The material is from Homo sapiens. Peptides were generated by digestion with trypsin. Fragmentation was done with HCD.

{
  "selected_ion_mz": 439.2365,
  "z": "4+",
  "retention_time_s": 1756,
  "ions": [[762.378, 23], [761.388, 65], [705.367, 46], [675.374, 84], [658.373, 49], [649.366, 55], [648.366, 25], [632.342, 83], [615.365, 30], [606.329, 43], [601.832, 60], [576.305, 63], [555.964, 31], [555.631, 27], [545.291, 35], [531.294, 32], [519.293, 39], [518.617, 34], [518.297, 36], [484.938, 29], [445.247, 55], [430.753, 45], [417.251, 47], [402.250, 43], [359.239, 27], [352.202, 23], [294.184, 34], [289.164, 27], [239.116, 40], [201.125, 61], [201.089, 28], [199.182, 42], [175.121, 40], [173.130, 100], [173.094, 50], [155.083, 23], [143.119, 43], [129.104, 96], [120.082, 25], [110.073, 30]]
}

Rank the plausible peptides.
AETHILAEKETEINR
P(correct): 99%
Other contenders: none in contention

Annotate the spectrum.
175.121: y1
289.164: y2
402.250: y3
531.294: y4
632.342: y5
761.388: y6
445.247: y7++
545.291: y9++
601.832: y10++
658.373: y11++
484.938: y12+++
518.617: y13+++
201.089: b2
649.366: y11-H2O++
173.094: a2
239.116: TH internal
352.202: THI internal
110.073: immonium H

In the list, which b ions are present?
b2.